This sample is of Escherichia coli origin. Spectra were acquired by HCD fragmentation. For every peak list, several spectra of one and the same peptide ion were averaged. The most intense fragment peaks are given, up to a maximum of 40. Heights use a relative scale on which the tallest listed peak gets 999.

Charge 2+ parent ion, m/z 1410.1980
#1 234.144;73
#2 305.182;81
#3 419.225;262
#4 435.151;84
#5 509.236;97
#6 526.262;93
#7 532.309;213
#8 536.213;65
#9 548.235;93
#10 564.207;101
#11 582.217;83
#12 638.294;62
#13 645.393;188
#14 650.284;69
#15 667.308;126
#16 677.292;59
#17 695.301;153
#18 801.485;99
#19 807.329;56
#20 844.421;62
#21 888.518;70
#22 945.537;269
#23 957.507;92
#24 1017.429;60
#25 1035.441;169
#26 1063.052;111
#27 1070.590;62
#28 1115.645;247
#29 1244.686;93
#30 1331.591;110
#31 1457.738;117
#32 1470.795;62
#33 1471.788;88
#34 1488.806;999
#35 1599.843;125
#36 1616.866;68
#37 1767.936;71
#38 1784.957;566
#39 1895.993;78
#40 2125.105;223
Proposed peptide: FFGDDLPDQPAQPFEGLGSGVIINASK (prob. 0.99)
Modified residues: none; Monoisotopic mass: 2818.3814 Da; Backbone bonds with an ion: 15 of 26; From protein: Periplasmic pH-dependent serine endoprotease DegQ (degQ, P39099); Residues: 75-101; Protein's organism: Escherichia coli; Residues the ladder does not order: F1-D5, P7-Q9, P10-A11, P13-F14, G16-L17, G20-V21, S26-K27
Fragment annotation: 234.144 = y2 | 305.182 = y3 | 419.225 = y4 | 532.309 = y5 | 645.393 = y6 | 801.485 = y8 | 888.518 = y9 | 945.537 = y10 | 1115.645 = y12 | 1244.686 = y13 | 1488.806 = y15 | 1616.866 = y16 | 1784.957 = y18 | 2125.105 = y21 | 1063.052 = y21(2+) | 582.217 = b5 | 695.301 = b6 | 1035.441 = b9 | 1331.591 = b12 | 1470.795 = y15-H2O | 1471.788 = y15-NH3 | 1599.843 = y16-NH3 | 1767.936 = y18-NH3 | 1895.993 = y19-NH3 | 564.207 = b5-H2O | 677.292 = b6-H2O | 1017.429 = b9-H2O | 667.308 = a6 | 435.151 = internal FGDD | 509.236 = internal PDQPA